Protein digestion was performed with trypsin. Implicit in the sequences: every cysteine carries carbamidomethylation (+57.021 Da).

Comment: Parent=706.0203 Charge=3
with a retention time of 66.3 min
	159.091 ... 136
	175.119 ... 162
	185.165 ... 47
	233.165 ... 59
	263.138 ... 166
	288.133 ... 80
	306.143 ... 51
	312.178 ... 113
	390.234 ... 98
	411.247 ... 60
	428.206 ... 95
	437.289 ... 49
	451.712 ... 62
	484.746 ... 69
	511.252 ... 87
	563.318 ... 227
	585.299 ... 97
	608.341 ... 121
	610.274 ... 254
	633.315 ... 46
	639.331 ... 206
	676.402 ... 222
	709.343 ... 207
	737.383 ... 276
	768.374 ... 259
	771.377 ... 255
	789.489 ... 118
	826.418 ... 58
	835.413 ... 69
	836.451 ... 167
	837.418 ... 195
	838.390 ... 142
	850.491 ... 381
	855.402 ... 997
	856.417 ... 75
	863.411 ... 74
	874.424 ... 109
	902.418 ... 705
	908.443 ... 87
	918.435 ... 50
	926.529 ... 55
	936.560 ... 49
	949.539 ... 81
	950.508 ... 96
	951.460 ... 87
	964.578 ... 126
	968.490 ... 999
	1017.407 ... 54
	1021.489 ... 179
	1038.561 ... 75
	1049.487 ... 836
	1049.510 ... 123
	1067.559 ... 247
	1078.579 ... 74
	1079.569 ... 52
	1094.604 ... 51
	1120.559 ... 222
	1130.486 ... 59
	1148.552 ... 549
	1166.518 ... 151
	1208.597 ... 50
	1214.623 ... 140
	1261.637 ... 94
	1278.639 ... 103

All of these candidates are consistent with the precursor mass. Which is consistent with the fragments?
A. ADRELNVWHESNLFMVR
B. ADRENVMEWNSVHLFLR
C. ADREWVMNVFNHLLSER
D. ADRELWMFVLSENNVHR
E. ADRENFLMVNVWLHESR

ADRELWMFVLSENNVHR (D). Tally of matched b and y ions: 4 for A, 1 for B, 1 for C, 18 for D and 1 for E.

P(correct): 0.99
Peak assignments: 159.091 [Imm-W], 175.119 [y1], 312.178 [y2], 411.247 [y3], 428.206 [y7^2+], 451.712 [b7^2+], 484.746 [y8^2+], 585.299 [b5], 639.331 [y5], 768.374 [y6], 771.377 [b6], 855.402 [y7], 874.424 [a7], 902.418 [b7], 951.460 [y8-17], 968.490 [y8], 1021.489 [a8], 1049.487 [b8], 1067.559 [y9], 1120.559 [a9], 1148.552 [b9], 1214.623 [y10], 1261.637 [b10]
Another precursor seems to contribute: VHGMANVQAEELVEFASGVK, 3+, precursor 705.69. Ions: 390.234 [y4], 608.341 [y6], 610.274 [b6], 709.343 [b7], 737.383 [y7], 836.451 [y8], 908.443 [b9], 949.539 [y9], 1078.579 [y10], 1166.518 [b11]